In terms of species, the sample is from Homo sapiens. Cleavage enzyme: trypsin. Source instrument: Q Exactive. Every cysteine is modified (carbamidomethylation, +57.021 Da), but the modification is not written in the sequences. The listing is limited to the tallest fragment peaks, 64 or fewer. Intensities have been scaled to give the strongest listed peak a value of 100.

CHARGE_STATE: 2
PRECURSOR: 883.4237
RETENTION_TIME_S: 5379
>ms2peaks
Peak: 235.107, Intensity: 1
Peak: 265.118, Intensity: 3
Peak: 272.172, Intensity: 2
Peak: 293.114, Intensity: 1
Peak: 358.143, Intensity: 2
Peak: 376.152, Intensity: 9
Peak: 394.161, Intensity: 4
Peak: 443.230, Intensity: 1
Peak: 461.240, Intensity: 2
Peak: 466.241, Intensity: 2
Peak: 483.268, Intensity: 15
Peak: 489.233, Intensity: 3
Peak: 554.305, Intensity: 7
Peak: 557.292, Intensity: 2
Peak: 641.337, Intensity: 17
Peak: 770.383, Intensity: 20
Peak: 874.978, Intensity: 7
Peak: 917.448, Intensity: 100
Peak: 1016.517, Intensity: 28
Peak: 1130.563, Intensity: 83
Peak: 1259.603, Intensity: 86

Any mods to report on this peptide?
No, nothing to report.

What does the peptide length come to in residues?
Number of residues: 15.

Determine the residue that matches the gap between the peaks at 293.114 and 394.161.
The distance between the peaks is 101.047, which fits the residue mass of threonine (T), 101.048.

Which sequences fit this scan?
{"EYTIENVFESAPNPR": "99%"}

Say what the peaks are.
272.172 y2
483.268 y4
554.305 y5
641.337 y6
770.383 y7
917.448 y8
1016.517 y9
1130.563 y10
1259.603 y11
293.114 b2
394.161 b3
466.241 y4-NH3
376.152 b3-H2O
489.233 b4-H2O
265.118 a2

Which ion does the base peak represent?
Identity of m/z 917.448: y8 - the last 8 residues (FESAPNPR), charge 1+.

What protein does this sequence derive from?
Collagen alpha-3(VI) chain (COL6A3, P12111), residues 2720 to 2734.

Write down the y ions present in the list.
y2, y4, y5, y6, y7, y8, y9, y10 and y11.

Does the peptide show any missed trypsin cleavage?
Zero.